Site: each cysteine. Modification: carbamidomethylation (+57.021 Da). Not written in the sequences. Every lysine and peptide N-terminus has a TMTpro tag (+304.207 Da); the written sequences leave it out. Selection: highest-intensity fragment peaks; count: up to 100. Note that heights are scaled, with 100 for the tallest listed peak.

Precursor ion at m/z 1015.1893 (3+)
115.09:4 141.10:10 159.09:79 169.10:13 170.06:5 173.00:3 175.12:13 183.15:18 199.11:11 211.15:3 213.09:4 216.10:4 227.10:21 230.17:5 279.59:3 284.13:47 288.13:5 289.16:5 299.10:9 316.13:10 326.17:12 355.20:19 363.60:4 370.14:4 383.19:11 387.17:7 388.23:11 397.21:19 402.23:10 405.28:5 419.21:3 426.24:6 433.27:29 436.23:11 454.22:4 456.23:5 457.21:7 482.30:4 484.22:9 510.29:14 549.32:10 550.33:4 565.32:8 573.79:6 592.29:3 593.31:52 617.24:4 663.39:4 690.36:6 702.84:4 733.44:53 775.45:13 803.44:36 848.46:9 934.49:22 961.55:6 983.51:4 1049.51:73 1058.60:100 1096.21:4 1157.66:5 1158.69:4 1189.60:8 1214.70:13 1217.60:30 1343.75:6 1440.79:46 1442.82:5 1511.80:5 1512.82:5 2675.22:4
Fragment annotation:
175.12 → y1
289.16 → y3
436.23 → y4
549.32 → y5
733.44 → y7
848.46 → y8
961.55 → y9
1058.60 → y10
1157.66 → y11
1214.70 → y12
1343.75 → y13
1440.79 → y14
433.27 → b1
593.31 → b2
690.36 → b3
803.44 → b4
934.49 → b5
1049.51 → b6
1217.60 → b8
419.21 → y4-NH3
405.28 → a1
565.32 → a2
775.45 → a4
1189.60 → a8
141.10 → internal-PA-CO
169.10 → internal-PA
183.15 → internal-PI-CO
199.11 → internal-PE-CO
211.15 → internal-PI
213.09 → internal-DP
227.10 → internal-PE
284.13 → internal-DPA
288.13 → internal-WE-CO
316.13 → internal-WE
326.17 → internal-PID
383.19 → internal-PEGV
387.17 → internal-AWE
397.21 → internal-PIDA
457.21 → internal-PIMD
484.22 → internal-PAWE
510.29 → internal-PIDAI
159.09 → immonium W
Suggested sequence: QCPIMDPAWEAPEGVPIDAIIFGGR, 0.99
Mass error: +6.3 ppm; Protein: Phosphoenolpyruvate carboxykinase [GTP], mitochondrial (Pck2, Q8BH04); Precursor neutral mass: 3042.546 Da

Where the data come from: Species: Mus musculus. Sample details: material: medial prefrontal cortex. The digestion used trypsin. Measurements were performed with Orbitrap Fusion Lumos as the instrument.